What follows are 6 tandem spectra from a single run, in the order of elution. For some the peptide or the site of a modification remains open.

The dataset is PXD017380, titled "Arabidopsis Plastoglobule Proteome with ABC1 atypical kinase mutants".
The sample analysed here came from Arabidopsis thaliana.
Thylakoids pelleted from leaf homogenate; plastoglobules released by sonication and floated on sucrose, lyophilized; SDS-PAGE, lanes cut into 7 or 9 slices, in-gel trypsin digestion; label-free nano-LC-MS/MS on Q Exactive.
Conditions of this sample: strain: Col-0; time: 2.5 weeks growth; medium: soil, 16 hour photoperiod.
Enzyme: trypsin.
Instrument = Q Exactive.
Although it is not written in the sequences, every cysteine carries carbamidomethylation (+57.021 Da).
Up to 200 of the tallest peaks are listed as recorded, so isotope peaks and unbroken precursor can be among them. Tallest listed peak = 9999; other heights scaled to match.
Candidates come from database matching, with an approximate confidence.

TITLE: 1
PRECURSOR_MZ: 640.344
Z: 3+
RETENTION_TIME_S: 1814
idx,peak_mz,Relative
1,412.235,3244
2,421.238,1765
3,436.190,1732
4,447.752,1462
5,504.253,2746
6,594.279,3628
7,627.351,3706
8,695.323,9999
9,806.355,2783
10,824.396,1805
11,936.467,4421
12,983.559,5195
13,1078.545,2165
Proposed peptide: AAKVEQITAALQTGTSSDK
Reliability: strong
What each peak is: 594.279 (y6); 695.323 (y7); 936.467 (y9); 504.253 (y10++); 1078.545 (y11); 627.351 (b6); 983.559 (b10); 806.355 (y8-NH3); 412.235 (b8-H2O++); 447.752 (b9-H2O++)

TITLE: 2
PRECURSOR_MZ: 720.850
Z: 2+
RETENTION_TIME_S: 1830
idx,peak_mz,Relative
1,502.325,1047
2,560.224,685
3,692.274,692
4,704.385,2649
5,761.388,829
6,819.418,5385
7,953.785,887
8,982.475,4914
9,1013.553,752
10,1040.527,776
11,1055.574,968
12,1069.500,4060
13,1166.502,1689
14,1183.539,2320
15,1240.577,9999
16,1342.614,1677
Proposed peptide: VTGNSYDSDELLK
Reliability: very strong
What each peak is: 502.325 (y4); 704.385 (y6); 819.418 (y7); 982.475 (y8); 1069.500 (y9); 1183.539 (y10); 1240.577 (y11)

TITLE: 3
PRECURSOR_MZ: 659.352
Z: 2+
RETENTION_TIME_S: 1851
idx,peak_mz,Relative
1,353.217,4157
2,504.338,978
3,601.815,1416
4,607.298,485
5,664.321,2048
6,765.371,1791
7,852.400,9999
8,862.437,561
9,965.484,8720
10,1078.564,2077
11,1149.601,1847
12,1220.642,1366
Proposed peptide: PAAIISTGGGFGGGR
Reliability: very strong
What each peak is: 607.298 (y7); 664.321 (y8); 765.371 (y9); 852.400 (y10); 965.484 (y11); 1078.564 (y12); 1149.601 (y13); 1220.642 (y14); 353.217 (b4); 601.815 (y14-H2O++)

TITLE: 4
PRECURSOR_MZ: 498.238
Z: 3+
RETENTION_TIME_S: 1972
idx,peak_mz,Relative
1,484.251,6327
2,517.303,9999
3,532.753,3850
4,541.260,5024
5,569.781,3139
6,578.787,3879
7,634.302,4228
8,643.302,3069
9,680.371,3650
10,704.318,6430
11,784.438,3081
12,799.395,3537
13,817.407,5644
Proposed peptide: YETNPALYGELAK and an aluminium ion in place of three protons (+23.958 Da), position not fixed by the fragments
Reliability: weak
What each peak is: 541.260 (y5); 704.318 (y6); 817.407 (y7); 799.395 (y7-H2O); 484.251 (y9-H2O++)

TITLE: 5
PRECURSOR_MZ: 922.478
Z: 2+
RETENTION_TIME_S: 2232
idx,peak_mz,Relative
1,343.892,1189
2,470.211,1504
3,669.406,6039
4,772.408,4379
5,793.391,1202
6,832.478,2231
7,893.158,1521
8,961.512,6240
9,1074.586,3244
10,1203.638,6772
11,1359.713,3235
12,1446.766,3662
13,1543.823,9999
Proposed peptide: WNPSK[+27.9949]EIEYPGQVLR
Reliability: strong
What each peak is: 669.406 (y6); 832.478 (y7); 961.512 (y8); 1074.586 (y9); 1203.638 (y10); 1359.713 (y11); 1446.766 (y12); 1543.823 (y13); 772.408 (y13++)

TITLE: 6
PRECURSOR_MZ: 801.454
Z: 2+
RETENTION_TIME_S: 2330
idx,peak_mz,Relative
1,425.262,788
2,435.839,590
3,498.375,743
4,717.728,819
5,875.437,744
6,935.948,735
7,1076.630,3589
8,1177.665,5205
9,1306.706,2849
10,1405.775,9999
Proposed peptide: PVVETGYENLLLVR
Reliability: strong
What each peak is: 1076.630 (y9); 1177.665 (y10); 1306.706 (y11); 1405.775 (y12)